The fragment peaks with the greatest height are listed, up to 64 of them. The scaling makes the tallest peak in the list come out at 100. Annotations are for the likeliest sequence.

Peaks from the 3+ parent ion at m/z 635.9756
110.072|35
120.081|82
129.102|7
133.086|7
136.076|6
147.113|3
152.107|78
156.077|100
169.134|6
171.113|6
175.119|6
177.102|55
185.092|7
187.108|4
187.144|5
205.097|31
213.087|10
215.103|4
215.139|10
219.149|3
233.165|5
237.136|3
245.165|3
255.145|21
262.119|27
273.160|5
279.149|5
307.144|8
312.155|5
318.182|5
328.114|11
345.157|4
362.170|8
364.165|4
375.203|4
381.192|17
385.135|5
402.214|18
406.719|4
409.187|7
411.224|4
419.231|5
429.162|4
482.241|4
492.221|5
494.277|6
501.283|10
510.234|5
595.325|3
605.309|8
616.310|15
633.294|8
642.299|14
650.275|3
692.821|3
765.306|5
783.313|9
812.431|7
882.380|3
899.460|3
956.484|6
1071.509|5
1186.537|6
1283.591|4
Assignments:
y(1) +H: 156.08
y(2) +V: 255.15
y(3) +F: 402.21
y(4) +V: 501.28
y(5) +D: 616.31
y(6) +K(+68.03): 812.43
y(6) 2+: 406.72
y(7) +S: 899.46
y(8) +G: 956.48
y(9) +D: 1071.51
y(10) +D: 1186.54
y(11) +P: 1283.59
y(11) 2+: 642.30
y(12) 2+ +T: 692.82
b(2) +GF: 205.10
b(3) +G: 262.12
b(4) +F: 409.19
y(2)-H2O: 237.14
y(11)-H2O 2+: 633.29
b(6)-H2O: 605.31
a(2): 177.10
a(4): 381.19
PD-CO internal: 185.09
DV-CO internal: 187.11
IT-CO internal: 187.14
PD internal: 213.09
DV internal: 215.10
IT internal: 215.14
K(+68.03)D internal: 312.16
GFI internal: 318.18
PDD internal: 328.11
DVF internal: 362.17
PDDG internal: 385.14
K(+68.03)DV internal: 411.22
GFIT internal: 419.23
TPDD internal: 429.16
imm H: 110.07
imm F: 120.08
Likeliest peptide: GFGFITPDDGSK(+68.03)DVFVH
Conf.: 90%
Modified residues: crotonylation on K12
Chemical formula: C89H124N20O27
Theoretical neutral mass: 1904.8945 Da
Explained intensity: 74%
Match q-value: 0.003

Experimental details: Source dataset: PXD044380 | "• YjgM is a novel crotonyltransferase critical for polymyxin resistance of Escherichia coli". Sample species: Escherichia coli. Sample conditions: material: whole-cell protein; genotype: wild type; extract: crotonyl-lysine peptide enrichment. Protein cleavage by trypsin. Instrument = Q Exactive; fragmentation = HCD.